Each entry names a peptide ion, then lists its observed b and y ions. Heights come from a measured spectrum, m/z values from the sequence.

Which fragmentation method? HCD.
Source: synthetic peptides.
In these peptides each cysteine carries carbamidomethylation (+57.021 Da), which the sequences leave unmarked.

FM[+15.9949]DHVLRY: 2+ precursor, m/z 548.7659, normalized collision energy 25
182.081 25 y1
295.111 28 b2
338.182 24 y2
344.200 13 y5^2
401.714 20 y6^2
410.138 18 b3
451.266 43 y3
458.229 57 b7^2
475.232 53 y7^2
547.197 19 b4
550.335 43 y4
646.265 23 b5
687.394 54 y5
759.349 13 b6
802.421 100 y6
915.451 5 b7
949.456 6 y7

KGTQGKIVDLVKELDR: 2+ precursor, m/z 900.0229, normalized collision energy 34
175.119 91 y1
186.124 15 b2
287.171 8 b3
290.146 6 y2
403.230 23 y3
415.230 12 b4
472.251 9 b5
532.273 17 y4
600.346 45 b6
660.367 24 y5
664.401 9 y11^2
692.912 5 y12^2
698.912 6 b13^2
713.430 12 b7
756.941 6 y13^2
759.436 18 y6
807.465 14 y14^2
812.499 14 b8
835.975 21 y15^2
872.520 73 y7
927.526 21 b9
987.547 56 y8
1040.610 9 b10
1086.615 94 y9
1139.678 11 b11
1199.699 100 y10
1327.794 20 y11
1384.816 58 y12
1624.927 6 b15

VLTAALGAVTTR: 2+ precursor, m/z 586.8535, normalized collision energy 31
175.119 9 y1
213.160 35 b2
276.167 3 y2
314.207 14 b3
359.216 1 y7^2
377.214 9 y3
385.245 4 b4
456.282 16 b5
476.283 10 y4
480.777 2 y10^2
547.320 15 y5
569.366 3 b6
604.341 100 y6
717.425 54 y7
788.462 47 y8
859.500 30 y9
960.547 63 y10
1073.631 2 y11

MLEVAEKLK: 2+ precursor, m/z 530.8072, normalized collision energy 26
147.113 7 y1
245.132 48 b2
260.197 3 y2
374.174 32 b3
388.292 7 y3
408.745 12 y7^2
465.287 22 y8^2
473.243 6 b4
517.334 9 y4
544.280 3 b5
588.372 34 y5
673.323 3 b6
687.440 44 y6
801.417 2 b7
816.483 100 y7
914.502 6 b8
929.567 20 y8

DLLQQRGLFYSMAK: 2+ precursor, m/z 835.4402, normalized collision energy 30
147.113 80 y1
218.150 100 y2
229.118 40 b2
342.202 19 b3
349.190 45 y3
436.222 64 y4
462.767 8 b8^2
470.261 6 b4
536.301 23 b9^2
599.286 37 y5
600.813 5 y10^2
617.833 19 b10^2
661.349 27 b11^2
664.843 15 y11^2
721.385 28 y12^2
726.869 3 b12^2
746.354 23 y6
754.421 15 b6
762.387 4 b13^2
777.927 92 y13^2
811.442 14 b7
859.438 3 y7
916.460 14 y8
924.526 42 b8
1071.595 54 b9
1200.619 10 y10
1234.658 32 b10
1321.690 32 b11
1328.678 9 y11
1452.730 19 b12
1523.767 7 b13

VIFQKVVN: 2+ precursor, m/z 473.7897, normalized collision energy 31
133.061 49 y1
213.160 61 b2
232.129 14 y2
367.713 6 y6^2
424.255 3 y7^2
459.293 60 y4
488.287 3 b4
587.351 28 y5
616.382 18 b5
715.450 25 b6
734.420 100 y6
814.519 6 b7
847.504 8 y7